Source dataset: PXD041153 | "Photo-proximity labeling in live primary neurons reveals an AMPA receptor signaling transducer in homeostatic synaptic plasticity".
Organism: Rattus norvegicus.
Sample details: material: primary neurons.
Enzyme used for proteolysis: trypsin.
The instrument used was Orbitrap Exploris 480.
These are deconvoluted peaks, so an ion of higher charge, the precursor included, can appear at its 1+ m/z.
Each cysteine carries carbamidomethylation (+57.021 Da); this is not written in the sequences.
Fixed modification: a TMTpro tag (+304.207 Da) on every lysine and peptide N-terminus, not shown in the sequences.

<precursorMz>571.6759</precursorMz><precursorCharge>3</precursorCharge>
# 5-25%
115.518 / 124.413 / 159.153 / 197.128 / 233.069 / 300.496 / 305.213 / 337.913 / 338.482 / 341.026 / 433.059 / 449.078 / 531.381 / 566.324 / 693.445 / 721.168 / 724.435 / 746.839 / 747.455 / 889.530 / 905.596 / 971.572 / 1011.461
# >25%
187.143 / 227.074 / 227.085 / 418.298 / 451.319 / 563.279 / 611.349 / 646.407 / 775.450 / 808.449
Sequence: ILDELTLCK
Probability: 99%
Other contenders: none
Modified residues: only the fixed ones | Calculated monoisotopic mass: 1712.0039 Da | Explained intensity: 60% | Bond coverage: 7 of 8 | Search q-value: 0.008 | Observed mass: 1712.006 Da
Fragment ions: 305.213 = whole tag; 418.298 = b1; 451.319 = y1; 531.381 = b2; 611.349 = y2; 646.407 = b3; 724.435 = y3; 747.455 = a4; 775.450 = b4; 808.449 = y4-NH3; 971.572 = b6-H2O